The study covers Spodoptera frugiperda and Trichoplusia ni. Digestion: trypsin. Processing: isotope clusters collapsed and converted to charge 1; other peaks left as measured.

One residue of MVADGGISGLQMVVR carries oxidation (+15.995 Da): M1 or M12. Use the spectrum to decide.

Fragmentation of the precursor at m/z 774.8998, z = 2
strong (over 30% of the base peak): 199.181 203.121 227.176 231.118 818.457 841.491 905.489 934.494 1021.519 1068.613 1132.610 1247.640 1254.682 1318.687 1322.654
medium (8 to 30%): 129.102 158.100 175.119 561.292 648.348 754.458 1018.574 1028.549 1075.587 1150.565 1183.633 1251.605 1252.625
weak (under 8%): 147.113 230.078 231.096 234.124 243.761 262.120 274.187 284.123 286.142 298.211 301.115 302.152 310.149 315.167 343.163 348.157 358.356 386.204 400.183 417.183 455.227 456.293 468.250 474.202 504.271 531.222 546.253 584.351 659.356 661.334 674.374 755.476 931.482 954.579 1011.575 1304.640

Ion(s) b2 at 231.118, y8 at 905.489 and y13 at 1318.687: match for M12, no match for M1. M12 is the site: MVADGGISGLQM(ox)VVR.

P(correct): 99%
What each peak is:
ion	m/z
y1	175.119
y2	274.187
y5	648.348
y7	818.457
y8	905.489
y9	1018.574
y10	1075.587
y11	1132.610
y12	1247.640
y13	1318.687
b2	231.118
b3	302.152
b4	417.183
b5	474.202
b6	531.222
y4-CH4SO	456.293
y5-CH4SO	584.351
y7-CH4SO	754.458
y8-CH4SO	841.491
y9-CH4SO	954.579
y11-CH4SO	1068.613
y13-CH4SO	1254.682
a2	203.121
int(DGG)	230.078
int(VAD)	286.142
int(ADGG)	301.115
int(GGIS)	315.167
int(VADG)	343.163
int(SGLQ)	386.204